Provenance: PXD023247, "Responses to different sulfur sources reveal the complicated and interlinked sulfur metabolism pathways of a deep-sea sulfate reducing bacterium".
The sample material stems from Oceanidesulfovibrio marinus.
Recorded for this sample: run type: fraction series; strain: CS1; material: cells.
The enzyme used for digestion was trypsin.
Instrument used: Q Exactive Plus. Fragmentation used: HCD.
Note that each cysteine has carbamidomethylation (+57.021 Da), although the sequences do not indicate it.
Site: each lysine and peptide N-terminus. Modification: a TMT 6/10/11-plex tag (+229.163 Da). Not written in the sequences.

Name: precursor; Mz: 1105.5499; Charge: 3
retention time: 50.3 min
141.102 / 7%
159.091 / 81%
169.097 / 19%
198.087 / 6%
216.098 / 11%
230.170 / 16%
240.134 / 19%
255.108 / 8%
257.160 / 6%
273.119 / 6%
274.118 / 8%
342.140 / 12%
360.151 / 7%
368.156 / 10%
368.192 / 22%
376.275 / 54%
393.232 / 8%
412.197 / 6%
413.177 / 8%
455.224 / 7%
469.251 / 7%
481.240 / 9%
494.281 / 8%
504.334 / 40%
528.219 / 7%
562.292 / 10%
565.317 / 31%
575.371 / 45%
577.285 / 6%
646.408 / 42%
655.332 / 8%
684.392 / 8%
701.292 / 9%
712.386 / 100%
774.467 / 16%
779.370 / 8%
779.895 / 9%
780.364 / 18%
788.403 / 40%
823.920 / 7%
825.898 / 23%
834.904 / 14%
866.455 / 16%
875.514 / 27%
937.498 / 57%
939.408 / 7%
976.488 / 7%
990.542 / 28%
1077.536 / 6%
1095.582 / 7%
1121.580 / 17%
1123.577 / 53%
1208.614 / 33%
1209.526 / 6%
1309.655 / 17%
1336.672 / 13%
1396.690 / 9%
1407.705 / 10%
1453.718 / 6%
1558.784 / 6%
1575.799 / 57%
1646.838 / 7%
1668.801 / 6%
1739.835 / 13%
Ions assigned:
- y1 +K, 376.275
- y2 +Q, 504.334
- y3 +A, 575.371
- y4 +A, 646.408
- y5 +Q, 774.467
- y6 +T, 875.514
- y7 +D, 990.542
- y8 +M, 1121.580
- y9 +S, 1208.614
- y10 +Q, 1336.672
- y11 +A, 1407.705
- y13 +PA, 1575.799
- y13 2+, 788.403
- y14 +A, 1646.838
- y14 2+, 823.920
- b1 +Y, 393.232
- b2 +T, 494.281
- b3 +A, 565.317
- b4 +F, 712.386
- b6 +PG, 866.455
- b7 +A, 937.498
- b8 +W, 1123.577
- b9 +W, 1309.655
- b10 +S, 1396.690
- b11 +G, 1453.718
- b13 +NT, 1668.801
- b14 +A, 1739.835
- y13-NH3, 1558.784
- y13-NH3 2+, 779.895
- a4, 684.392
- a8, 1095.582
- internal AP-CO, 141.102
- internal AP, 169.097
- internal NT-H2O, 198.087
- internal NT, 216.098
- internal APA, 240.134
- internal GNT-H2O, 255.108
- internal GNT, 273.119
- internal WS, 274.118
- internal SGNT, 360.151
- internal PAAQ, 368.192
- internal PGAW, 412.197
- internal PAAQS, 455.224
- Imm-W, 159.091
- tag ion, 230.170
Proposed peptides:
* YTAFPGAWWSGNTAPAAQSMDTQAAQK [99%]
Modified residues: only the fixed ones
Theoretical neutral mass: 3313.6232 Da
Error: +1.4 ppm
Bond coverage: 23 of 26
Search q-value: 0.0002
Protein match: Leucine-binding protein domain-containing protein (DQK91_20595, A0A6P1ZBK3)
Measured neutral mass: 3313.628 Da